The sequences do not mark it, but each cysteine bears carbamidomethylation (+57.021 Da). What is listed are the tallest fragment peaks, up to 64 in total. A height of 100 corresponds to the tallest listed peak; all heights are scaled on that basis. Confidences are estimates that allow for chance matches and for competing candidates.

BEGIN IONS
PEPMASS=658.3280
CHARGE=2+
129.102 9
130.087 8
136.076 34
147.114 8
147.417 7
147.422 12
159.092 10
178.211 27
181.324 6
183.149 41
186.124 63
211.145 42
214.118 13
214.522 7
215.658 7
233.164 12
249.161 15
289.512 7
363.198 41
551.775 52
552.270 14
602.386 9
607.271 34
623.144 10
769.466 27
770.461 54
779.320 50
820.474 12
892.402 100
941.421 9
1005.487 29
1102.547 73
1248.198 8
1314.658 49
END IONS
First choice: NVPLLGDEN(+0.98)STR (prob. 0.98)
Modifications: deamidation on N9
Calculated mass: 1314.6416 Da
Bonds covered: 6 of 11
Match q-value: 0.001
Neutral mass: 1314.641 Da
Stretches of unproven order: N1-V2, G6-D7, E8-N9, S10-R12
Labelled peaks:
y3+	363.198
y5+	607.271
y7+	779.320
y8+	892.402
y9+	1005.487
y10+	1102.547
y10++	551.775
b2+	214.118
a2+	186.124
int(PL-CO)	183.149
int(PL)	211.145

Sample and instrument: Organisms in this study: Spodoptera frugiperda and Trichoplusia ni. Experimental condition: strain: High Five; material: cells; extract: tryptic peptides, high pH reversed-phase prefractionated; method: MaxQuant Andromeda peak list, HCD FTMS. The protease used was trypsin. Multiply charged fragments may be listed at their singly charged m/z, since the data were charge-deconvoluted.